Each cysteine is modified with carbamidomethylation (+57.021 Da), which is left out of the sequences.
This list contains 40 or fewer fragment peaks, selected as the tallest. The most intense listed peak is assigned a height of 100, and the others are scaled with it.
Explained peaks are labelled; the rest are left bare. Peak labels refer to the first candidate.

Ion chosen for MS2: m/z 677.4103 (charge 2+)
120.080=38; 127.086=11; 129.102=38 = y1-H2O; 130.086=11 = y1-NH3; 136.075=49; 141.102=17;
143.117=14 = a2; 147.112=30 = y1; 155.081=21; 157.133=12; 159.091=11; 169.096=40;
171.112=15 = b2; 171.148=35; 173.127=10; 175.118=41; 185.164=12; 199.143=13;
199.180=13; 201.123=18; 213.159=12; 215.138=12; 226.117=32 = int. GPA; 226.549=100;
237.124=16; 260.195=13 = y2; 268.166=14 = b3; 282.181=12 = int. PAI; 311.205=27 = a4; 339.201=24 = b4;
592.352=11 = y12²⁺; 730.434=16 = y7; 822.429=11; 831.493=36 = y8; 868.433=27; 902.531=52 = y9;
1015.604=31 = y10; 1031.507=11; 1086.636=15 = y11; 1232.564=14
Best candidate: IGPAIATGNTVVLK
ID confidence: 0.50
Next best: VAPALATGNTVVLK 0.45
The fragments do not clearly separate these candidates.
Measured neutral mass: 1352.806 Da

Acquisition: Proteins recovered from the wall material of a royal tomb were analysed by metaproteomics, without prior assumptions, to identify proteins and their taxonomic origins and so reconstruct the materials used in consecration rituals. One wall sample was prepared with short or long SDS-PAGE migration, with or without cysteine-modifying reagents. Sample details: material: tomb wall material. The protease used was trypsin. Setup: Orbitrap Exploris 480, HCD.